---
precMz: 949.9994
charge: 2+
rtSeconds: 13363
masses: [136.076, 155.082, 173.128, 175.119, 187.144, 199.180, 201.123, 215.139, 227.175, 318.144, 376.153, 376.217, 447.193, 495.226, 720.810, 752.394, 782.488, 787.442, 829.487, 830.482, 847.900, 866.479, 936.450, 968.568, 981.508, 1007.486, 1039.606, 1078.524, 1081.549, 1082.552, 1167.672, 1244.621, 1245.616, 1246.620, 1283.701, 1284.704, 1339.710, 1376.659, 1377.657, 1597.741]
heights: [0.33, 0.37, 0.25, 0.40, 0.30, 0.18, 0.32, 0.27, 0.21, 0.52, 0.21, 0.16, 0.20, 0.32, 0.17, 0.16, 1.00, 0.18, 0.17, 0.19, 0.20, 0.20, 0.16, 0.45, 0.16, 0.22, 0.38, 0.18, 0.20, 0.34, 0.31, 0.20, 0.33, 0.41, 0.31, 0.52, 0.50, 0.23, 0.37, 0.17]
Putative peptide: TIC(cm)ALGDGAAWPVQGLIR
Assignment confidence: very high
Modified residues: carboxymethylation on C3
Molecular formula: C84H135N23O25S
Monoisotopic mass: 1897.9720 Da
Explained intensity: 34%
Bonds covered: 9 of 17
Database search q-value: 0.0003
Measured neutral mass: 1897.984 Da
Cleavage: one end was not made by the enzyme
Order not shown by the fragments: T1-I2, G6-D7, G8-A9, P12-I17
Peak labels: 175.119: y1, 187.144: a2, 215.139: b2, 376.153: b3, 447.193: b4, 782.488: y7, 968.568: y8, 1039.606: y9, 1167.672: y11, 1339.710: y13

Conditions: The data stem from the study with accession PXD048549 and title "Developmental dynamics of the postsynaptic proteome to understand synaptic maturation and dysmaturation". Species listed for the study: Callithrix jacchus and Mus musculus. The sample: health: normal; time: adult; extract: postsynaptic density fraction. The proteins were cleaved with trypsin. Instrument used: Q Exactive HF-X. Fragmentation used: HCD.